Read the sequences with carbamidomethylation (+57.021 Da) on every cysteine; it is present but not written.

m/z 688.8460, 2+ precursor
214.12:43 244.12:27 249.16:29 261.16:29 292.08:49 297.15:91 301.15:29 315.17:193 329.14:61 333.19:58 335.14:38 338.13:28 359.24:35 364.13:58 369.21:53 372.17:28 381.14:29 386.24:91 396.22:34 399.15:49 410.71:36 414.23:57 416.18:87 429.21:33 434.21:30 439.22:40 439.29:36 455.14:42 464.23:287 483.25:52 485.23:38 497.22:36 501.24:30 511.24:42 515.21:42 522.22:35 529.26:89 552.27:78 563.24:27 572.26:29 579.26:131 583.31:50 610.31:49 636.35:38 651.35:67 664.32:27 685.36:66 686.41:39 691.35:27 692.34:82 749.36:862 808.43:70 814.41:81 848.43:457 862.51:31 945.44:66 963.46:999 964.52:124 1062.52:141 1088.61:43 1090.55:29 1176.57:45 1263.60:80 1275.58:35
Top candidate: LSNVDVGIDMGTR, very high
PTMs: none; Molecular formula: C56H97N17O21S; Bonds covered: 10 of 12; Organism: Arabidopsis thaliana; Precursor neutral mass: 1375.677 Da; Order not fixed by the main ion series: G11-R13
Annotation: 214.12 is NV internal, 297.15 is b3-H2O+, 315.17 is b3+, 329.14 is NVD internal, 333.19 is y3+, 386.24 is a4+, 414.23 is b4+, 416.18 is SNVD internal, 464.23 is y4+, 529.26 is b5+, 579.26 is y5+, 610.31 is b6-H2O+, 692.34 is y6+, 749.36 is y7+, 848.43 is y8+, 945.44 is y9-H2O+, 963.46 is y9+, 1062.52 is y10+, 1176.57 is y11+, 1263.60 is y12+

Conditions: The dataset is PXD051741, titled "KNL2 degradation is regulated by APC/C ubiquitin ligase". The specimen is from Arabidopsis thaliana. Experimental condition: extract: IgG bead affinity purification, in-gel tryptic digest. The proteins underwent trypsin digestion. Spectrometer: maXis.